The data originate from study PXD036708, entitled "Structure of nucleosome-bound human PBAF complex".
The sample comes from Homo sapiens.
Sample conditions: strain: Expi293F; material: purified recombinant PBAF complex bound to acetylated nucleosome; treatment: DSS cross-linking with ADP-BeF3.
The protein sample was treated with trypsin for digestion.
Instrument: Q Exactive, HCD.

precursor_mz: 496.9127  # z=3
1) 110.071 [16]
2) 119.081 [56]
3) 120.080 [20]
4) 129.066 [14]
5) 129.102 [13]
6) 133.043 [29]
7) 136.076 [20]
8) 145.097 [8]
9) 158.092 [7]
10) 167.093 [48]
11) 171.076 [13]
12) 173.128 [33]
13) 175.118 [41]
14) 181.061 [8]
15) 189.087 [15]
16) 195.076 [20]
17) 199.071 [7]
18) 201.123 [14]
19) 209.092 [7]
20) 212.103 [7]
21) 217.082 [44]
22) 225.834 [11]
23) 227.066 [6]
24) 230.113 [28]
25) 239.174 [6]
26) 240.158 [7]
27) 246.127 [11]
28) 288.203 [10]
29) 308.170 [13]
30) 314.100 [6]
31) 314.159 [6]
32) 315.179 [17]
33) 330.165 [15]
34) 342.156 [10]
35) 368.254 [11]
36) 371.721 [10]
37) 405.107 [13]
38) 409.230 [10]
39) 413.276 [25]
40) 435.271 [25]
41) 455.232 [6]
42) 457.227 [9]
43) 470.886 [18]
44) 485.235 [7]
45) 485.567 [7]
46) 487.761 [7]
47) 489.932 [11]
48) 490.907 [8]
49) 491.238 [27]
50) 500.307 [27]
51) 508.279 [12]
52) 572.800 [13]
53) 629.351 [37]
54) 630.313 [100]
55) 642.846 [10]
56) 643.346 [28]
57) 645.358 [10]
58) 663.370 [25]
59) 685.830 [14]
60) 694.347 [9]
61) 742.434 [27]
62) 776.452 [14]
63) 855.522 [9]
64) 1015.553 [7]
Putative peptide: TQDEC[Carbamidomethyl]ILH[Carbamidomethyl]FLR
Confidence: strong, 90%
Formula: C64H101N19O20S; Mass error: -1.9 ppm; Explained intensity: 43%; Bond coverage: 10 of 10; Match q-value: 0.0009; Neutral mass: 1487.716 Da; Order not shown by the fragments: none
What each peak is: 175.118 [y1] | 288.203 [y2] | 435.271 [y3] | 629.351 [y4] | 315.179 [y4++] | 742.434 [y5] | 371.721 [y5++] | 855.522 [y6] | 1015.553 [y7] | 508.279 [y7++] | 572.800 [y8++] | 630.313 [y9++] | 694.347 [y10++] | 230.113 [b2] | 158.092 [y1-NH3] | 685.830 [y10-NH3++] | 212.103 [b2-H2O] | 490.907 [precursor-H2O+++] | 491.238 [precursor-NH3+++] | 405.107 [internal-DEC[Carbamidomethyl]] | 110.071 [imm H] | 120.080 [imm F] | 133.043 [imm C(cam)]